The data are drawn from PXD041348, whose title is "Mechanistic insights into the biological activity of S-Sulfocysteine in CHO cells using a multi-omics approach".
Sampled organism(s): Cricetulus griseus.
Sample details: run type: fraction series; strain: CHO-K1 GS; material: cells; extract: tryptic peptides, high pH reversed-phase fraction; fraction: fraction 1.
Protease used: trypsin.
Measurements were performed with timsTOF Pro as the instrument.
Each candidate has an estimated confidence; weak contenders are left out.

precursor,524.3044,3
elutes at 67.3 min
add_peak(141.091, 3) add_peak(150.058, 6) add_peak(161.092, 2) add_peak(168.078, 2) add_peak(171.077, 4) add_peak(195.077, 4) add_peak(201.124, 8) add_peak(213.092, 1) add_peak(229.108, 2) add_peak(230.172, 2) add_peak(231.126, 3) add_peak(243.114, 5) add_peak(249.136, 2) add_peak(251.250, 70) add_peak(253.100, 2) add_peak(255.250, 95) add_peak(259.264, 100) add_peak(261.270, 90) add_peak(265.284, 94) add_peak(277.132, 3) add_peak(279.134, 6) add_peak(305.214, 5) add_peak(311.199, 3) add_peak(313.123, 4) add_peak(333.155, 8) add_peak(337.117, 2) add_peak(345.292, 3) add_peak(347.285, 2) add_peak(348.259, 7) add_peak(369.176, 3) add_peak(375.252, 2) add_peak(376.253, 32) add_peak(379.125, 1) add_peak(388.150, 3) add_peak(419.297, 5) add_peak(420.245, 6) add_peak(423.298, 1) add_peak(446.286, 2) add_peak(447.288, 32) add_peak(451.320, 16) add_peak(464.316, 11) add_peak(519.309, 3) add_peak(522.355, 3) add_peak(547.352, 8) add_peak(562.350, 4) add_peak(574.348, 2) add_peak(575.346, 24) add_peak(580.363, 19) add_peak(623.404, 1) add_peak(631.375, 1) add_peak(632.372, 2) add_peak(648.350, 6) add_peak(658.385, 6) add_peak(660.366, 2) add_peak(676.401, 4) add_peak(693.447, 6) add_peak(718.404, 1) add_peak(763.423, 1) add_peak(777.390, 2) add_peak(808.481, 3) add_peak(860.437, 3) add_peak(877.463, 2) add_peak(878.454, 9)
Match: (+304.21)-AAQTSDLEK(+304.21) (99%)
Modified residues: a TMTpro tag on the N-terminus and a TMTpro tag on K9; Molecular formula: C55[13C]14H117N13[15N]4O23; Monoisotopic mass: 1569.8859 Da; Error: +3.5 ppm; Intensity explained: 24%; Neutral mass: 1569.891 Da
Interpreted peaks:
add_peak(141.091, 3) [unknown] add_peak(150.058, 6) [unknown] add_peak(161.092, 2) [unknown] add_peak(168.078, 2) [unknown] add_peak(171.077, 4) [unknown] add_peak(195.077, 4) [unknown] add_peak(201.124, 8) [unknown] add_peak(213.092, 1) [unknown] add_peak(229.108, 2) [unknown] add_peak(230.172, 2) [unknown] add_peak(231.126, 3) [unknown] add_peak(243.114, 5) [unknown] add_peak(249.136, 2) [unknown] add_peak(251.250, 70) [unknown] add_peak(253.100, 2) [unknown] add_peak(255.250, 95) [unknown] add_peak(259.264, 100) [unknown] add_peak(261.270, 90) [unknown] add_peak(265.284, 94) [unknown] add_peak(277.132, 3) [unknown] add_peak(279.134, 6) [unknown] add_peak(305.214, 5) [intact tag] add_peak(311.199, 3) [unknown] add_peak(313.123, 4) [unknown] add_peak(333.155, 8) [unknown] add_peak(337.117, 2) [unknown] add_peak(345.292, 3) [unknown] add_peak(347.285, 2) [unknown] add_peak(348.259, 7) [a_1] add_peak(369.176, 3) [unknown] add_peak(375.252, 2) [unknown] add_peak(376.253, 32) [b_1] add_peak(379.125, 1) [unknown] add_peak(388.150, 3) [unknown] add_peak(419.297, 5) [a_2] add_peak(420.245, 6) [unknown] add_peak(423.298, 1) [unknown] add_peak(446.286, 2) [unknown] add_peak(447.288, 32) [b_2] add_peak(451.320, 16) [y_1] add_peak(464.316, 11) [unknown] add_peak(519.309, 3) [unknown] add_peak(522.355, 3) [unknown] add_peak(547.352, 8) [a_3] add_peak(562.350, 4) [y_2-H2O] add_peak(574.348, 2) [unknown] add_peak(575.346, 24) [b_3] add_peak(580.363, 19) [y_2] add_peak(623.404, 1) [unknown] add_peak(631.375, 1) [unknown] add_peak(632.372, 2) [unknown] add_peak(648.350, 6) [unknown] add_peak(658.385, 6) [b_4-H2O] add_peak(660.366, 2) [unknown] add_peak(676.401, 4) [b_4] add_peak(693.447, 6) [y_3] add_peak(718.404, 1) [unknown] add_peak(763.423, 1) [b_5] add_peak(777.390, 2) [unknown] add_peak(808.481, 3) [y_4] add_peak(860.437, 3) [b_6-H2O] add_peak(877.463, 2) [unknown] add_peak(878.454, 9) [b_6]